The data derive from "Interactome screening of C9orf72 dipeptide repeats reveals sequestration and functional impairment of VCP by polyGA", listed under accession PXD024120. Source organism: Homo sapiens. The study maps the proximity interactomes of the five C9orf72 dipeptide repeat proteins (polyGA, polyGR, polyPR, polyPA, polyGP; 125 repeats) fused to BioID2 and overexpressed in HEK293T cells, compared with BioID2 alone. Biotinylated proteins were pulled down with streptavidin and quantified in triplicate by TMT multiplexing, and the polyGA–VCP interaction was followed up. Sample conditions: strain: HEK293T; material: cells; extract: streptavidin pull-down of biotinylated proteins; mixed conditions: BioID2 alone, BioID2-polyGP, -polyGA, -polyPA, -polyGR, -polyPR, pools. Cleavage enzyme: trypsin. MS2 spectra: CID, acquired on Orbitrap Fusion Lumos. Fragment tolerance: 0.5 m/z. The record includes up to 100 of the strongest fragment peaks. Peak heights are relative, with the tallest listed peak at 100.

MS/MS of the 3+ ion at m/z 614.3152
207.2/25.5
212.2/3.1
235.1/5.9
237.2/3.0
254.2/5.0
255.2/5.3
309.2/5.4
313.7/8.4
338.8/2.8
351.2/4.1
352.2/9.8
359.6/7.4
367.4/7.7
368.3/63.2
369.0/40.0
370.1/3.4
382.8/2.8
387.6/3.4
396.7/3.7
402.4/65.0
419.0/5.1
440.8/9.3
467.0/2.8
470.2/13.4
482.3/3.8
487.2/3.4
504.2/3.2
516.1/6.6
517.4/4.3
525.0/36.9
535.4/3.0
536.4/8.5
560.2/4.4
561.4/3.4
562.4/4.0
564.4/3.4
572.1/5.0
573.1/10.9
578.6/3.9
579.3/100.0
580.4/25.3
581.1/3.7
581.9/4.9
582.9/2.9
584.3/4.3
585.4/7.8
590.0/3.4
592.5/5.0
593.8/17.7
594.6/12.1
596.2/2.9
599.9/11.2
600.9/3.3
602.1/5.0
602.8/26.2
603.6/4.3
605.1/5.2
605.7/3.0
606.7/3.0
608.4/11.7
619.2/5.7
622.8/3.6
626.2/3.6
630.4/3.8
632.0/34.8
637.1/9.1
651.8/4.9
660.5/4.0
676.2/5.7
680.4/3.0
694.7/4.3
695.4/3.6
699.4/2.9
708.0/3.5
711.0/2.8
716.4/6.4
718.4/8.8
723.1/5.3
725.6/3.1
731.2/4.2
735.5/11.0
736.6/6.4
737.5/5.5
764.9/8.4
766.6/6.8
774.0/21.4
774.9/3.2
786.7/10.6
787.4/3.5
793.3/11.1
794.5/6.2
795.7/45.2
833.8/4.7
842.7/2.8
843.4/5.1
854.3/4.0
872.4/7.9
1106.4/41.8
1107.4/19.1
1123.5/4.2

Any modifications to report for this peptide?
No, none.

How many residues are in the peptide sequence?
16 residues in total.

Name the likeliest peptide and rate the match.
SFGTEDRPTDRPIPPR, probability 99%

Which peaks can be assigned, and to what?
579.3 is y5+ | 402.4 is y10+++ | 368.3 is y6++ | 1106.4 is b10+ | 525.0 is y9++ | 632.0 is b11++ | 602.8 is y10++ | 207.2 is a2+ | 580.4 is y5+ M+1 | 1107.4 is b10+ M+1 | 593.8 is y10-H2O++ | 608.4 is precursor-H2O+++ | 793.3 is b7+ | 735.5 is y6+ | 352.2 is y3-NH3+ | 440.8 is y11+++ | 637.1 is b6+ | 718.4 is y6-NH3+ | 536.4 is y14+++ | 872.4 is b8-H2O+ | 736.6 is y6+ M+1 | 235.1 is b2+ | 619.2 is b6-H2O+ | 351.2 is y3-H2O+ | 482.3 is y4+

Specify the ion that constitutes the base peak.
The ion at m/z 579.3 is y5+, corresponding to the last 5 residues (PIPPR), charge 1+.

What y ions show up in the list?
y4, y5, y6, y9, y10, y11 and y14.

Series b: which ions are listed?
b2, b6, b7, b10 and b11.